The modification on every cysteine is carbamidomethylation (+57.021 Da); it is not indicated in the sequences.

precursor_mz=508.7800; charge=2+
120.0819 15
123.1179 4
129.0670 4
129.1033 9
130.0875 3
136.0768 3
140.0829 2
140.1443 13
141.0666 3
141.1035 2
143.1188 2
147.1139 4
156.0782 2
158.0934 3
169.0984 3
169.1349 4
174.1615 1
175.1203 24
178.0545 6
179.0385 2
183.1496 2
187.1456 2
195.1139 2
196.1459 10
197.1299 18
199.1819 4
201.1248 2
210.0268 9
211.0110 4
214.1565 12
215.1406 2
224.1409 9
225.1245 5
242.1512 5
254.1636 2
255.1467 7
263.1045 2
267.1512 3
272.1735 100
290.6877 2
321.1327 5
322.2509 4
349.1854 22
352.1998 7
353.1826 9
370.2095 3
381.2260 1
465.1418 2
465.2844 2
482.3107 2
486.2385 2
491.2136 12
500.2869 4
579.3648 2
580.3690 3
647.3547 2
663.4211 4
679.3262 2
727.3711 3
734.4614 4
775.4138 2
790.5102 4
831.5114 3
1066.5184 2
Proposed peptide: QLQEKGWK
Assignment confidence: probable
Molecular formula: C46H73N13O13 | Monoisotopic mass: 1015.5451 Da | Precursor error: +0.4 ppm | Intensity explained: 17% | Bond coverage: 3 of 7 | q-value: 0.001 | Species: Homo sapiens
Fragment ions:
- 129.1033: y_1-H2O
- 130.0875: y_1-NH3
- 147.1139: y_1
- 214.1565: a_2
- 224.1409: b_2-H2O
- 225.1245: b_2-NH3
- 242.1512: b_2
- 352.1998: b_3-H2O
- 353.1826: b_3-NH3
- 370.2095: b_3
- 647.3547: y_5
- 775.4138: y_6

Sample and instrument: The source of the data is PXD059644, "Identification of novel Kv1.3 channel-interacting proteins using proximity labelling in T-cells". Origin (species): Homo sapiens. The digest was prepared with trypsin. Data were collected on Q Exactive. These are deconvoluted peaks, so an ion of higher charge, the precursor included, can appear at its 1+ m/z.